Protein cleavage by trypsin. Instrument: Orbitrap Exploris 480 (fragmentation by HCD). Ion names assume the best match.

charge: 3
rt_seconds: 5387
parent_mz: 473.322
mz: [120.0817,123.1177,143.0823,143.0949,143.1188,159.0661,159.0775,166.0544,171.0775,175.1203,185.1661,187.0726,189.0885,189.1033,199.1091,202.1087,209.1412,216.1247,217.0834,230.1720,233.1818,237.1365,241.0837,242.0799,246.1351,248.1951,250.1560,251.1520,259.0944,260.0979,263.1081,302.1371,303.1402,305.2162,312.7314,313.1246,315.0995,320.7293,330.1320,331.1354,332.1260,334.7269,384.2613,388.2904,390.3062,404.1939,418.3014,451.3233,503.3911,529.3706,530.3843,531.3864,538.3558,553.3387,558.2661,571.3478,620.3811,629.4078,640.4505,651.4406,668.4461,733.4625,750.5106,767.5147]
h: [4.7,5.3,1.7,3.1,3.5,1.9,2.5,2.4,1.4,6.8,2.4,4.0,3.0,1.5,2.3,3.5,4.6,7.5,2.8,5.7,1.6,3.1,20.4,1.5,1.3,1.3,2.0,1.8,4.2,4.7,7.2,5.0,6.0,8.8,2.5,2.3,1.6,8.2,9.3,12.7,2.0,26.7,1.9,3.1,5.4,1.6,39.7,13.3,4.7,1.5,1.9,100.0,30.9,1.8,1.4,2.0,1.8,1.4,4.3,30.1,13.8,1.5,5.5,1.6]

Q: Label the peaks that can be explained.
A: 451.3233: y1 | 538.3558: y2 | 651.4406: y3 | 750.5106: y4 | 418.3014: b1 | 531.3864: b2 | 668.4461: b3 | 334.7269: b3^2 | 767.5147: b4 | 384.2613: b4^2 | 390.3062: a1 | 503.3911: a2 | 640.4505: a3 | 209.1412: int HV-28 | 237.1365: int HV | 251.1520: int LH | 305.2162: intact tag

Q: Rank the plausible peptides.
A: [+304.2071]-LLHVLSK[+304.2071]
Confidence in the match: secure, 99%

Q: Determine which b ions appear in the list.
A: b1, b2, b3 and b4.

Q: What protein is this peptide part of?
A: 1-phosphatidylinositol 4,5-bisphosphate phosphodiesterase delta-4 (Plcd4, Q8K3R3), residues 260 to 266.